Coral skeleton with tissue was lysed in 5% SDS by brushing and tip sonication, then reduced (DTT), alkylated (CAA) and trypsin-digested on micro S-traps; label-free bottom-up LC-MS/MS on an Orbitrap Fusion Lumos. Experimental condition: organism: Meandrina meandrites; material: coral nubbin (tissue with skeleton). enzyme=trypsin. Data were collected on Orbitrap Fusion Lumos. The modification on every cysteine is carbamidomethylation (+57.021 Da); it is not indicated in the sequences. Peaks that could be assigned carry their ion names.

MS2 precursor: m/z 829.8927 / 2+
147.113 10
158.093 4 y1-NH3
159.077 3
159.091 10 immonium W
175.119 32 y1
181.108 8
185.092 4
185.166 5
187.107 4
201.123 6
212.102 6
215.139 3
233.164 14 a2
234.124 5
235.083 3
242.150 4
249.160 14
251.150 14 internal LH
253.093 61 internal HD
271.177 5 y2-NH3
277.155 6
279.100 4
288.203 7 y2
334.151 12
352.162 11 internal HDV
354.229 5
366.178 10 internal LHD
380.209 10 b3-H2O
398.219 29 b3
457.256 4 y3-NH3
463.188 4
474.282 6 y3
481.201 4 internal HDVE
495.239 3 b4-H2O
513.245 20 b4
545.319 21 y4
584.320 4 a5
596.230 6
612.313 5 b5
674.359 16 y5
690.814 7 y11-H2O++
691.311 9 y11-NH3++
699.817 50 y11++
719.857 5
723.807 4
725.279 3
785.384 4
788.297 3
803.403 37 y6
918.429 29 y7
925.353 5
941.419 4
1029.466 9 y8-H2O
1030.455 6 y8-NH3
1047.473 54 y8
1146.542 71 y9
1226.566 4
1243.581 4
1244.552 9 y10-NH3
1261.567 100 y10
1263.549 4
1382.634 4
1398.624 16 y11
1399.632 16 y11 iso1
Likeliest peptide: FLHDVEDEEAWIR
Probability: 99%
Elemental formula: C75H107N19O24; Theoretical neutral mass: 1657.7736 Da; Backbone bonds with an ion: 11 of 12; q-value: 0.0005; Neutral mass: 1657.771 Da